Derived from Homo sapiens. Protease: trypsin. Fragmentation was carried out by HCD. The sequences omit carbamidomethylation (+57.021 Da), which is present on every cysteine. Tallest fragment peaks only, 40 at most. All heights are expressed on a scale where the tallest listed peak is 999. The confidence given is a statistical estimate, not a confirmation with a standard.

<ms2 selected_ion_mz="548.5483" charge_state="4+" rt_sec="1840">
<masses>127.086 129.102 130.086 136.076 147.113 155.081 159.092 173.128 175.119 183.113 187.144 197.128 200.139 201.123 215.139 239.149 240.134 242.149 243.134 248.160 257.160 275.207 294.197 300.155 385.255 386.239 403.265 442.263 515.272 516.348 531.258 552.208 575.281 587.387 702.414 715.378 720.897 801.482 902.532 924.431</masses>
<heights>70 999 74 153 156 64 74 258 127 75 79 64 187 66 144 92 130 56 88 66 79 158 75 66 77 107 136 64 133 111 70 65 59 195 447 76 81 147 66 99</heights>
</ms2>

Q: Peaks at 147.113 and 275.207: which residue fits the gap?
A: The step is 128.094; lysine (K) has residue mass 128.095 and matches it.

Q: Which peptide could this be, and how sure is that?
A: AKLESWKEGPYTVDAIQKK, 0.99

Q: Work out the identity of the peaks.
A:
147.113  y1
275.207  y2
403.265  y3
516.348  y4
587.387  y5
294.197  y5(2+)
702.414  y6
801.482  y7
902.532  y8
200.139  b2
442.263  b4
715.378  b6
515.272  b9(2+)
129.102  y1-H2O
130.086  y1-NH3
385.255  y3-H2O
386.239  y3-NH3
183.113  b2-NH3
127.086  internal GP-CO
155.081  internal GP
173.128  internal TV-CO
201.123  internal TV
215.139  internal LE-CO
242.149  internal IQ
243.134  internal LE
257.160  internal QK
300.155  internal DAI
531.258  internal ESWK
136.076  immonium Y
159.092  immonium W

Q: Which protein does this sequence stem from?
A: Dystrophin (DMD, P11532), residues 2601 to 2619.

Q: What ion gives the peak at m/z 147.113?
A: The ion at m/z 147.113 is y1, corresponding to the last residue (K), charge 1+.